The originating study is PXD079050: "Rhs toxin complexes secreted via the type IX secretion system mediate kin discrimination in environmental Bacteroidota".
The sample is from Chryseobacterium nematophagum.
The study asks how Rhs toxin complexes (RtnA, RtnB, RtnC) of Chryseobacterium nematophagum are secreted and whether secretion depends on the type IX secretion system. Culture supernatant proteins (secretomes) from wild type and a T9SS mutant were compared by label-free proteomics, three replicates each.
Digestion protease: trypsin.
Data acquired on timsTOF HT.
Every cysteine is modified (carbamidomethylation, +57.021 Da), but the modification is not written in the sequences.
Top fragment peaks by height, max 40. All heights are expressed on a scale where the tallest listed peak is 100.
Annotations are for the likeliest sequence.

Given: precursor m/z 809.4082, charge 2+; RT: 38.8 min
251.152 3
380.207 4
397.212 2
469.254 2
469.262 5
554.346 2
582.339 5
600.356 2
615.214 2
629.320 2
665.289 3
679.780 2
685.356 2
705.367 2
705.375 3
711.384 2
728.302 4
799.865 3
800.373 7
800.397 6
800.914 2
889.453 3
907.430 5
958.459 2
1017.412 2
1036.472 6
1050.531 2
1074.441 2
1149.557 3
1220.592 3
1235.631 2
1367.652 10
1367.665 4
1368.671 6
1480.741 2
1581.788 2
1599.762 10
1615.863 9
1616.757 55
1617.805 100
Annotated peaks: y7 = 705.367, y9 = 907.430, y10 = 1036.472, y11 = 1149.557, y12 = 1220.592, y13 = 1367.665, y14 = 1480.741, b2 = 251.152, b4 = 469.254, b5 = 582.339, b6 = 711.384, b3-H2O = 380.207, a5 = 554.346, precursor-H2O++ = 800.397, precursor = 1617.805, y13 13C = 1368.671
Sequence: HIFAIESDAGGFTPR (near certain, 99%)
Elemental formula: C73H108N20O22
Calculated mass: 1616.7947 Da
Bond coverage: 7 of 14
Precursor neutral mass: 1616.802 Da
Probable second peptide in the scan: CTTDHISMAGPWLK (2+, m/z 808.89): y5 = 600.356, b6 = 728.302, b9 = 1017.412, b10 = 1074.441